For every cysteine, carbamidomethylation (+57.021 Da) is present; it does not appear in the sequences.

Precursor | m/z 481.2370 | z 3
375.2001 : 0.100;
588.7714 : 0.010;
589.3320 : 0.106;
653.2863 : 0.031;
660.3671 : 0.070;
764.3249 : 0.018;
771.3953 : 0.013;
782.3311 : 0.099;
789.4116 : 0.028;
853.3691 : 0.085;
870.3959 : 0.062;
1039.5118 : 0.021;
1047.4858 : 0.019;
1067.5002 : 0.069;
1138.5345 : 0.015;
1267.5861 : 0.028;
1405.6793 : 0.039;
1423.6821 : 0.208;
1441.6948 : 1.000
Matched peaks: 375.2001 = y3, 588.7714 = y9^2+, 589.3320 = y4, 653.2863 = b5, 660.3671 = y5, 764.3249 = b6-H2O, 771.3953 = y6-H2O, 782.3311 = b6, 789.4116 = y6, 853.3691 = b7, 1039.5118 = a8, 1047.4858 = y8, 1067.5002 = b8, 1138.5345 = b9, 1267.5861 = b10, 1441.6948 = parent
Leading candidate: KHEEEEAK(+86.04)AER
Match probability: 0.90
PTMs: hydroxyisobutyrylation on K8; Elemental formula: C59H96N18O24; Precursor mass error: +3.2 ppm; Explained intensity: 85%; Backbone bonds with an ion: 8 of 10; From protein: Proteasome subunit alpha type-4 (Psma4, Q9R1P0)

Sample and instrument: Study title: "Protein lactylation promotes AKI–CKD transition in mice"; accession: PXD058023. In terms of species, the sample is from Mus musculus. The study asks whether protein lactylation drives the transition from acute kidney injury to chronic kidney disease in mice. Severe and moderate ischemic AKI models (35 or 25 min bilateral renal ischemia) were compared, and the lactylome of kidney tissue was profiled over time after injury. Sample details: material: kidney. The digestion used trypsin. Data were collected on timsTOF Pro. Multiply charged fragments may be listed at their singly charged m/z, since the data were charge-deconvoluted.